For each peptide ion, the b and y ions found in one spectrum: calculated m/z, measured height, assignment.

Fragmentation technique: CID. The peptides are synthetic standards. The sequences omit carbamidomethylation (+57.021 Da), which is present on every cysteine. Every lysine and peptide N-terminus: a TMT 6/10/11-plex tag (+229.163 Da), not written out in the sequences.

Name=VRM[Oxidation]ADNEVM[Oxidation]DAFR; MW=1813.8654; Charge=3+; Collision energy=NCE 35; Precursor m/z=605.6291
m/z (Th)	Int. [%]	label
377.681	100	y(6)++
393.224	67	y(3)
409.723	83	b(5)++
711.831	67	b(10)++
997.441	33	y(8)

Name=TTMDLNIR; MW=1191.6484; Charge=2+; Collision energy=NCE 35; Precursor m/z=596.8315
m/z (Th)	Int. [%]	label
175.119	2	y(1)
288.203	1	y(2)
331.218	4	b(1)
432.266	3	b(2)
515.330	99	y(4)
563.306	4	b(3)
630.357	3	y(5)
678.333	100	b(4)
761.397	3	y(6)
791.417	8	b(5)
862.445	10	y(7)
905.460	20	b(6)
1018.544	8	b(7)

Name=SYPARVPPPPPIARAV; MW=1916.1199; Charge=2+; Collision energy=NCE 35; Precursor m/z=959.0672
m/z (Th)	Int. [%]	label
317.202	4	b(1)
416.262	2	y(4)
480.266	15	b(2)
549.319	9	b(8)++
597.845	20	b(9)++
626.398	2	y(6)
635.393	2	y(12)++
646.372	15	b(10)++
648.355	4	b(4)
670.912	2	y(13)++
694.898	5	b(11)++
719.438	9	y(14)++
723.451	4	y(7)
751.440	20	b(12)++
786.959	31	b(13)++
800.970	9	y(15)++
804.457	36	b(5)
820.504	9	y(8)
865.009	36	b(14)++
900.528	40	b(15)++
903.525	26	b(6)
917.557	11	y(9)
1000.578	4	b(7)
1014.609	100	y(10)
1097.630	4	b(8)
1113.678	23	y(11)
1194.683	5	b(9)
1269.779	1	y(12)
1437.869	1	y(14)
1501.873	4	b(12)
1572.910	3	b(13)

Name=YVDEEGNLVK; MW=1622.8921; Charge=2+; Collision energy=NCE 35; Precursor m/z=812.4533
m/z (Th)	Int. [%]	label
376.276	38	y(1)
393.234	22	b(1)
475.344	18	y(2)
492.302	15	b(2)
509.293	2	y(7)++
588.428	10	y(3)
607.329	100	b(3)
702.471	6	y(4)
736.371	20	b(4)
759.493	35	y(5)
865.414	25	b(5)
888.535	19	y(6)
922.436	6	b(6)
1017.578	70	y(7)
1036.479	20	b(7)
1132.605	28	y(8)
1149.562	24	b(8)
1231.673	24	y(9)
1248.631	32	b(9)

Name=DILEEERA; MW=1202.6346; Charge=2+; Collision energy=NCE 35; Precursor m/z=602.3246
m/z (Th)	Int. [%]	label
246.156	17	y(2)
252.624	1	y(4)++
345.197	26	b(1)
375.199	71	y(3)
430.230	6	y(7)++
458.281	20	b(2)
504.241	29	y(4)
557.801	50	b(7)++
571.365	41	b(3)
633.284	5	y(5)
700.408	57	b(4)
746.368	11	y(6)
829.450	100	b(5)
859.452	23	y(7)
958.493	26	b(6)

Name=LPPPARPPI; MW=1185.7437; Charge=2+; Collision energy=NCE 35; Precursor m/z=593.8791
m/z (Th)	Int. [%]	label
229.155	3	y(2)
326.207	5	y(3)
343.254	35	b(1)
374.229	4	y(7)++
422.756	8	y(8)++
431.279	7	b(6)++
440.307	1	b(2)
537.360	6	b(3)
650.398	4	y(6)
747.451	4	y(7)
844.504	100	y(8)
861.551	3	b(6)

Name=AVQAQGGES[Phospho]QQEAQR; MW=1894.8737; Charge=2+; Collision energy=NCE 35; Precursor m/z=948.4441
m/z (Th)	Int. [%]	label
301.207	18	b(1)
303.178	4	y(2)
374.215	38	y(3)
400.276	45	b(2)
463.690	4	y(7)++
503.257	23	y(4)
528.334	68	b(3)
556.722	4	y(9)++
585.233	8	y(10)++
599.371	47	b(4)
631.316	27	y(5)
649.262	5	y(11)++
684.781	4	y(12)++
727.430	99	b(5)
759.374	71	y(6)
784.451	40	b(6)
798.344	10	y(14)++
841.473	79	b(7)
926.373	100	y(7)
970.516	58	b(8)
1055.415	5	y(8)
1112.437	13	y(9)
1137.514	5	b(9)
1169.458	33	y(10)
1265.573	4	b(10)
1297.517	2	y(11)
1368.554	18	y(12)
1393.631	18	b(11)
1496.613	7	y(13)
1522.674	26	b(12)
1593.711	8	b(13)
1595.681	12	y(14)
1721.769	15	b(14)

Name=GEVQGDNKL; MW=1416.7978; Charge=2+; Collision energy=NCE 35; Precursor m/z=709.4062
m/z (Th)	Int. [%]	label
287.192	3	b(1)
388.229	9	y(5)++
416.234	27	b(2)
489.360	7	y(2)
515.303	16	b(3)
603.403	91	y(3)
643.361	52	b(4)
700.383	16	b(5)
718.430	6	y(4)
775.451	24	y(5)
815.410	100	b(6)
903.510	17	y(6)
929.453	7	b(7)
1002.578	21	y(7)
1131.621	4	y(8)

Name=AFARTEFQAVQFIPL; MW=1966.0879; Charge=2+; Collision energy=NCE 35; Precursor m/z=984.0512
m/z (Th)	Int. [%]	label
626.338	3	b(9)++
675.872	5	b(10)++
739.901	21	b(11)++
813.435	85	b(12)++
869.978	100	b(13)++
905.504	1	b(6)
918.504	2	b(14)++
1180.631	1	b(8)
1251.668	1	b(9)
1350.737	5	b(10)
1478.795	1	b(11)
1625.864	1	b(12)
1738.948	5	b(13)

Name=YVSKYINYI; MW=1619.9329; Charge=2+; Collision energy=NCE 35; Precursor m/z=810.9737
m/z (Th)	Int. [%]	label
393.234	9	b(1)
468.800	11	b(4)++
492.302	6	b(2)
550.331	28	b(5)++
579.334	3	b(3)
606.873	38	b(6)++
614.861	3	y(8)++
663.895	100	b(7)++
745.426	37	b(8)++
936.592	3	b(4)
1042.613	3	y(6)
1099.655	4	b(5)
1129.646	11	y(7)
1212.739	5	b(6)
1228.714	9	y(8)
1326.782	1	b(7)

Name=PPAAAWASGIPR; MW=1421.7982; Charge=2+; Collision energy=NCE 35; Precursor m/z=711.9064
m/z (Th)	Int. [%]	label
272.172	12	y(2)
327.223	3	b(1)
385.256	1	y(3)
424.276	1	b(2)
442.277	13	y(4)
495.313	11	b(3)
529.309	8	y(5)
548.799	2	y(11)++
566.350	29	b(4)
600.346	15	y(6)
637.387	38	b(5)
786.426	21	y(7)
823.466	16	b(6)
857.463	24	y(8)
894.503	14	b(7)
928.500	20	y(9)
981.536	17	b(8)
999.537	11	y(10)
1038.557	35	b(9)
1096.590	100	y(11)
1151.641	50	b(10)
1248.694	9	b(11)

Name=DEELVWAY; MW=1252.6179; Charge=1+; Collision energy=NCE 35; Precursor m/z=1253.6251
m/z (Th)	Int. [%]	label
474.240	8	b(2)
603.282	35	b(3)
716.366	62	b(4)
815.435	100	b(5)
1001.514	72	b(6)
1072.551	79	b(7)

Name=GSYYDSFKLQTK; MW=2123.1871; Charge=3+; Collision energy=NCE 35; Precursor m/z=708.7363
m/z (Th)	Int. [%]	label
374.224	2	b(2)
376.276	7	y(1)
477.323	8	y(2)
537.287	3	b(3)
538.366	6	y(5)++
605.382	9	y(3)
611.900	3	y(6)++
655.416	100	y(7)++
700.350	6	b(4)
703.871	4	b(8)++
718.466	6	y(4)
760.414	13	b(9)++
794.461	4	y(9)++
815.377	42	b(5)
824.443	12	b(10)++
874.967	6	b(11)++
875.993	5	y(10)++
902.409	1	b(6)
919.509	4	y(11)++
1049.478	1	b(7)

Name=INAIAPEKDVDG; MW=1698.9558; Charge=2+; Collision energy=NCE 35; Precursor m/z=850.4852
m/z (Th)	Int. [%]	label
343.254	6	b(1)
457.297	9	b(2)
528.334	14	b(3)
641.418	20	b(4)
648.408	4	b(8)++
705.922	35	b(9)++
712.456	22	b(5)
755.456	12	b(10)++
762.419	7	y(5)
809.508	2	b(6)
812.969	100	b(11)++
938.551	4	b(7)
988.515	26	y(7)
1059.552	20	y(8)
1172.636	6	y(9)
1243.673	3	y(10)
1357.716	8	y(11)